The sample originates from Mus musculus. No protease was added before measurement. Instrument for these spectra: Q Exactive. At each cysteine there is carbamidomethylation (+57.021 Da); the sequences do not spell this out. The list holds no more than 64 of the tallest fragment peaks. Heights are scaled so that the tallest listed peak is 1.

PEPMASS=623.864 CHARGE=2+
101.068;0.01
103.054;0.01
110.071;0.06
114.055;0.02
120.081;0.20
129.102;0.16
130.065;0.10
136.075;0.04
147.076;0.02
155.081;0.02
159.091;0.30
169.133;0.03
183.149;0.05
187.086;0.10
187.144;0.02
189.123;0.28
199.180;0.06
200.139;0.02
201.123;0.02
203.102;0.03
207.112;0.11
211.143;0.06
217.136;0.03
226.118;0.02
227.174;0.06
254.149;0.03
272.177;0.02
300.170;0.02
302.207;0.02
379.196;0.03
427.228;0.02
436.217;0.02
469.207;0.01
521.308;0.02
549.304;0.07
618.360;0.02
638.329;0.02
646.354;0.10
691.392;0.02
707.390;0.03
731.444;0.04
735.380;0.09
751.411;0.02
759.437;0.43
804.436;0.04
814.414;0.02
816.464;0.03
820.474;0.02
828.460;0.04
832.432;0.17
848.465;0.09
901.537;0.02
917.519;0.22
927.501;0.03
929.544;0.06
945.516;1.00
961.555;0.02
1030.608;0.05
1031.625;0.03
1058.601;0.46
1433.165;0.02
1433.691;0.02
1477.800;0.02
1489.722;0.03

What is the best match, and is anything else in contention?
#1 IPPPSGPLWILG (99%)

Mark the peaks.
- 945.516: b9
- 1058.601: b10
- 759.437: b8
- 159.091: immonium W
- 189.123: y2
- 917.519: a9
- 646.354: b7
- 549.304: b6
- 199.180: int. IL-CO
- 227.174: int. IL
- 211.143: b2
- 1030.608: a10
- 183.149: a2
- 731.444: a8
- 379.196: int. PPPS
- 927.501: b9-H2O
- 272.177: int. LW-CO
- 436.217: int. PPPSG
- 155.081: int. GP
- 618.360: a7
- 638.329: int. PSGPLW
- 300.170: int. LW
- 521.308: a6
- 302.207: y3

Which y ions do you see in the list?
y2 and y3.

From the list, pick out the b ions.
b2, b6, b7, b8, b9 and b10.

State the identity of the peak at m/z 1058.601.
At m/z 1058.601: b10, corresponding to the first 10 residues (IPPPSGPLWI), charge 1+.

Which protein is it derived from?
Cathepsin D (Ctsd, P18242), residues 373 to 384.